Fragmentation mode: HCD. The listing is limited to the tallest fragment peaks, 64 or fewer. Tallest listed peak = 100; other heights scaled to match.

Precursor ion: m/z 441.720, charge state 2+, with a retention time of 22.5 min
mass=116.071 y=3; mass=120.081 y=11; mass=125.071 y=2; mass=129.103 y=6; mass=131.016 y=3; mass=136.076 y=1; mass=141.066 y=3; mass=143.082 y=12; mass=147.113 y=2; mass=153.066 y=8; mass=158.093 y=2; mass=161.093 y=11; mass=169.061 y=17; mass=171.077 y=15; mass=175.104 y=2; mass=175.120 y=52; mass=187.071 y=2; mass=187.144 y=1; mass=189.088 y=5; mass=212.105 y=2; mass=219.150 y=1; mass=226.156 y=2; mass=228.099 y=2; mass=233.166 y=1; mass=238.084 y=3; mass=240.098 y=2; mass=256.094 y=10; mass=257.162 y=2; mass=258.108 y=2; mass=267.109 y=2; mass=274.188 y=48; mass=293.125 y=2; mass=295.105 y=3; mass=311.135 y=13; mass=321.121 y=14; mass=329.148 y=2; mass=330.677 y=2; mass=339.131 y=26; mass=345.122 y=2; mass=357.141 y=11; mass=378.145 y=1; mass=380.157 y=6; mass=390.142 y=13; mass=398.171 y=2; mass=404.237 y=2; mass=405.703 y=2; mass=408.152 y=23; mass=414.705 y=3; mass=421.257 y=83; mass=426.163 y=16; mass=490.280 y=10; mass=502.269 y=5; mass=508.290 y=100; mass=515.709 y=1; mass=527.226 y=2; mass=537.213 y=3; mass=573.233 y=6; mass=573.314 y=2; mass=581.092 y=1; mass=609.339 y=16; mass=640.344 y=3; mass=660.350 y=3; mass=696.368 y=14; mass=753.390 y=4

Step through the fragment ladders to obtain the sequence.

Precursor: m/z 441.720; charge: 2+; neutral mass: 881.425 Da.

y series read C-terminus first; origin at water plus a proton (19.018):
y1 175.120: +156.102 = R
y2 274.188: +99.068 = V
y3 421.257: +147.069 = F
y4 508.290: +87.033 = S
y5 609.339: +101.049 = T
y6 696.368: +87.029 = S
y7 753.390: +57.022 = G
Interval from the last y ion to the full peptide (MH+): 129.04 = E

Peptide match EGSTSFVR; calc. mass 881.424 Da.

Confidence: 99%
Assignments:
120.081,immonium F
158.093,y1-NH3
161.093,int. ST-CO
169.061,b2-H2O
171.077,int. ST-H2O
175.120,y1
187.071,b2
189.088,int. ST
256.094,b3-H2O
257.162,y2-NH3
274.188,y2
357.141,b4-H2O
421.257,y3
490.280,y4-H2O
508.290,y4
609.339,y5
696.368,y6
753.390,y7